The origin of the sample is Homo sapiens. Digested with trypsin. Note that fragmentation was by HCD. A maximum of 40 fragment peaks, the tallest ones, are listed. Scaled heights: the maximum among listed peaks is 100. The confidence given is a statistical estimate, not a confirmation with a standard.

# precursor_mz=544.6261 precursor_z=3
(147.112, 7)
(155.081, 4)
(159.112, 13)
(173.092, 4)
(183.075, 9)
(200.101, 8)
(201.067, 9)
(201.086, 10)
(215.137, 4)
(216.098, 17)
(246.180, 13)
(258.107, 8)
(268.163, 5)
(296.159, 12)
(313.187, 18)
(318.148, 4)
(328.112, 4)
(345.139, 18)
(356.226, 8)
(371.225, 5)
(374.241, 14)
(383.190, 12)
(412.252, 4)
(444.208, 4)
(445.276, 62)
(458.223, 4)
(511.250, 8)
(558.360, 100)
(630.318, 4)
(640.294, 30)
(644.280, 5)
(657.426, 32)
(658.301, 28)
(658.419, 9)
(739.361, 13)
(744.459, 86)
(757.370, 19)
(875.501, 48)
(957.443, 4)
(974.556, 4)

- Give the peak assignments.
    147.112 y1
  173.092 a2
  183.075 b2-H2O
  200.101 internal AQ
  201.086 b2
  216.098 internal SQ
  246.180 y2
  258.107 internal QE
  296.159 b3-H2O
  313.187 internal IAQ
  318.148 internal VMS
  345.139 internal SQE
  356.226 y3-H2O
  371.225 internal SVIA
  374.241 y3
  383.190 b4-H2O
  412.252 internal VIAQ
  444.208 internal SQEV
  445.276 y4
  458.223 internal LSQE
  511.250 b5-H2O
  558.360 y5
  640.294 b6-H2O
  657.426 y6
  658.301 b6
  739.361 b7-H2O
  744.459 y7
  757.370 b7
  875.501 y8

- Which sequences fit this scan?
  #1 EALSQEVMSVIAQVK: 0.99

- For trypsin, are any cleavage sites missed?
  None.

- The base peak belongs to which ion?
  The identity of the m/z 558.360 peak is y5: the last 5 residues (IAQVK), charge 1+.

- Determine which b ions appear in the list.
  b2, b6 and b7.

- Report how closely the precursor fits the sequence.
  Compared with the calculated m/z (544.6273), the error amounts to -2.2 ppm.